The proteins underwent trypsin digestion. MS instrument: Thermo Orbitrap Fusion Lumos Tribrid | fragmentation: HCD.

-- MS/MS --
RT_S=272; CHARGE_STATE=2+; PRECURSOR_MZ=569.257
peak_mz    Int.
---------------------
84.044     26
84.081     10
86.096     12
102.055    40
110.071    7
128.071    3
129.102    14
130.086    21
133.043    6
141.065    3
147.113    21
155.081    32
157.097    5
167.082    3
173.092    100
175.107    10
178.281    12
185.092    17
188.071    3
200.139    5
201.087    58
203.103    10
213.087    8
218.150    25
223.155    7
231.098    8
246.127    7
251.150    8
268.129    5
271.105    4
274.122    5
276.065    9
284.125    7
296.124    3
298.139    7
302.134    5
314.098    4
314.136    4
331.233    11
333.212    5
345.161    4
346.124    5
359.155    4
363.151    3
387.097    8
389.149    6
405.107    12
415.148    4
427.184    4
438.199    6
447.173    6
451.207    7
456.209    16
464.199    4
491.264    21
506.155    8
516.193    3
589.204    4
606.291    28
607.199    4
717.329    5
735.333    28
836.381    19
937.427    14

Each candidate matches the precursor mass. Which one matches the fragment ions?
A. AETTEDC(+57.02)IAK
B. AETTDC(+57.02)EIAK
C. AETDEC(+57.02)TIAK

Answer: A
In terms of matched b and y ions, the counts are 10 for A, 8 for B and 7 for C.

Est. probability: 99%
Identified fragments:
* 147.11 = y1
* 218.15 = y2
* 331.23 = y3
* 491.26 = y4
* 606.29 = y5
* 735.33 = y6
* 836.38 = y7
* 937.43 = y8
* 201.09 = b2
* 302.13 = b3
* 129.10 = y1-H2O
* 130.09 = y1-NH3
* 200.14 = y2-H2O
* 717.33 = y6-H2O
* 284.13 = b3-H2O
* 173.09 = a2
* 175.11 = internal TT-CO
* 185.09 = internal TT-H2O
* 203.10 = internal TT
* 213.09 = internal ET-H2O
* 231.10 = internal ET
* 246.13 = internal C(+57.02)I-CO
* 274.12 = internal C(+57.02)I
* 276.07 = internal DC(+57.02)
* 345.16 = internal C(+57.02)IA
* 346.12 = internal TED
* 387.10 = internal EDC(+57.02)-H2O
* 389.15 = internal DC(+57.02)I
* 405.11 = internal EDC(+57.02)
* 447.17 = internal TTED
* 506.16 = internal TEDC(+57.02)
* 84.04 = imm. E-H2O
* 84.08 = imm. K-NH3
* 86.10 = imm. L/I
* 102.06 = imm. E
* 133.04 = imm. C(cam)